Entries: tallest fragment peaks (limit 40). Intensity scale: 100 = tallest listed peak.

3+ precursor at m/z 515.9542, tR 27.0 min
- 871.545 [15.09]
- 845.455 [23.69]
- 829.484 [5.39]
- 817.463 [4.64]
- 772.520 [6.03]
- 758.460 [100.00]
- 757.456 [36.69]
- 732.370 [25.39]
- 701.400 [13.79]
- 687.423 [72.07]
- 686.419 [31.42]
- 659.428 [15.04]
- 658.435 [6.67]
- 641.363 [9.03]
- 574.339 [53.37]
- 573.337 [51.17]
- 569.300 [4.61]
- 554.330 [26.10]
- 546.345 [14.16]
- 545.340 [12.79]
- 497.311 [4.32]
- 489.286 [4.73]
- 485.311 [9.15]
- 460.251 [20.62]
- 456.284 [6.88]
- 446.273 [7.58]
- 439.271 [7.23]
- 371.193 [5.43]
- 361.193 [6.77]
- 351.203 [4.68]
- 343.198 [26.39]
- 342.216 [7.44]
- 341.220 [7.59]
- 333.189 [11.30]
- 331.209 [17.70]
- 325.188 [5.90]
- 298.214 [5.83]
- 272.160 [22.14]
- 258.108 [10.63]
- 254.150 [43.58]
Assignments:
mz,ion
341.22,y3
497.31,y5
554.33,y6
701.40,y7
351.20,y7²⁺
485.31,b5
732.37,b7
845.46,b8
817.46,a8
Best hit: KVTGVSC(+57.02)LFGGVKPP [90%]
Molecular formula: C70H116N18O19S
Calculated mass: 1544.8385 Da
Bonds covered: 6 of 14
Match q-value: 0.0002
Protein: Lipoprotein (MXAN_4184, Q1D4R4)
Organism: Myxococcus xanthus
Precursor neutral mass: 1544.841 Da
Peptide ends: one end was not made by the enzyme
Order not fixed by the main ion series: K1-V5, S6-C7, G11-V12, K13-P15

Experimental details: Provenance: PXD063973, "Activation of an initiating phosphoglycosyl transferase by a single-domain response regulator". Organism of origin: Myxococcus xanthus DK 1622. Sample details: strain: DK1622 background; material: cells. The peptides come from proteins digested with trypsin. Acquired on Orbitrap Exploris 480 with HCD.